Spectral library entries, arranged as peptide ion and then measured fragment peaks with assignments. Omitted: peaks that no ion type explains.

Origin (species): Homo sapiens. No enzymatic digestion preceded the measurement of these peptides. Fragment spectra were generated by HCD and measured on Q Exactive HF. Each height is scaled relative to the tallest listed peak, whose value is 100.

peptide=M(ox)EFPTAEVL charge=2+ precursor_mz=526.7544
74.061 6 (immonium T)
84.045 12 (immonium E-H2O)
86.097 100 (immonium L/I)
102.055 34 (immonium E)
120.081 25 (immonium F)
132.102 50 (y1)
171.113 4 (int. PT-CO)
173.092 7 (int. TA)
199.108 4 (int. PT)
201.087 11 (int. AE)
231.171 13 (y2)
277.086 8 (b2)
399.187 13 (int. PTAE)
424.153 17 (b3)
675.275 5 (b6-H2O)
822.331 7 (b7)
ID confidence: 98%

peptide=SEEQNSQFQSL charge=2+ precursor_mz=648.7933
101.071 34 (immonium Q)
102.055 11 (immonium E)
120.081 87 (immonium F)
132.102 55 (y1)
189.087 38 (a2)
198.088 9 (int. SQ-H2O)
199.072 9 (b2-H2O)
201.124 20 (y2-H2O)
216.098 22 (int. SQ)
217.082 56 (b2)
219.134 100 (y2)
240.098 15 (int. EQ-H2O)
258.109 14 (int. EQ)
276.135 40 (int. QF)
329.181 16 (y3-H2O)
330.141 13 (int. QNS)
330.166 6 (y3-NH3)
346.123 15 (b3)
347.194 10 (y3)
363.167 8 (int. SQF)
474.185 8 (b4)
588.231 10 (b5)
658.238 6 (b6-NH3)
675.261 7 (b6)
786.296 7 (b7-NH3)
803.312 9 (b7)
ID confidence: 99%